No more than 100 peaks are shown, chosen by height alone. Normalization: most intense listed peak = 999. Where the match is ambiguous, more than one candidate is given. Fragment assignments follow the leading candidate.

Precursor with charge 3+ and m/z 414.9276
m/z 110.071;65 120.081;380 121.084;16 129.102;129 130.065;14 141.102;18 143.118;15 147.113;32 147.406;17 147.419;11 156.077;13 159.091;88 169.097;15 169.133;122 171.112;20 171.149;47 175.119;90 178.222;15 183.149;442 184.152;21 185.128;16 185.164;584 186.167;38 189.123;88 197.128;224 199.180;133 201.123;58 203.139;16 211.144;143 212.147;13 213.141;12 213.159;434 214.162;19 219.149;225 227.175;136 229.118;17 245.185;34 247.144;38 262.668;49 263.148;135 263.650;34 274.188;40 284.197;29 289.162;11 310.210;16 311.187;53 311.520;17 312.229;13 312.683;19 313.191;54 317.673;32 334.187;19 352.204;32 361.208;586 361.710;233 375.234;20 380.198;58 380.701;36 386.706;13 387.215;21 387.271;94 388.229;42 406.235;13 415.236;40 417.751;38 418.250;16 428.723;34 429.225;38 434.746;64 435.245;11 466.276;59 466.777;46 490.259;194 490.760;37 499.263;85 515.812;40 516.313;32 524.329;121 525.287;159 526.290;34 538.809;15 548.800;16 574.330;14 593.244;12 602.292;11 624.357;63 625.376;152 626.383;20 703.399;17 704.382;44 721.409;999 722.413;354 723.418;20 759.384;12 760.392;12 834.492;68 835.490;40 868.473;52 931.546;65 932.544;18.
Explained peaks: y1 +R = 175.119; y2 +N = 289.162; y3 +V = 388.229; y4 +H = 525.287; y4(2+) = 263.148; y5 +V = 624.357; y5(2+) = 312.683; y6 +P = 721.409; y6(2+) = 361.208; y7 +I = 834.492; y7(2+) = 417.751; y8 +P = 931.546; y8(2+) = 466.276; y8(3+) = 311.187; y9(2+) +V = 515.812; b2 +IV = 213.159; b3 +V = 312.229; y6-17 = 704.382; a2 = 185.164; VP-28 internal = 169.133; PI-28 internal = 183.149; VP internal = 197.128; PI internal = 211.144; VPI internal = 310.210; PVH internal = 334.187; H immonium = 110.071; PI-28 internal iso1 = 184.152; a2 iso1 = 186.167; PI internal iso1 = 212.147; b2 iso1 = 214.162; y4(2+) iso1 = 263.650; y8(3+) iso1 = 311.520; y6(2+) iso1 = 361.710; y7(2+) iso1 = 418.250; y8(2+) iso1 = 466.777; y9(2+) iso1 = 516.313; y4 iso1 = 526.290; y6 iso1 = 722.413; y6 iso2 = 723.418; y7 iso1 = 835.490; y8 iso1 = 932.544
Proposed sequence: IVVPIPVHVNR (prob. 0.99)
Modified residues: none; Elemental formula: C58H99N17O13; Calculated mass: 1241.7608 Da; Mass error: +0.1 ppm; Explained intensity: 64%; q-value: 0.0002; Residues whose order the peaks leave open: I1-V2

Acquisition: The peptide ions were fragmented by HCD; the mass spectrometer was Orbitrap Fusion ETD. Material: synthetic peptides.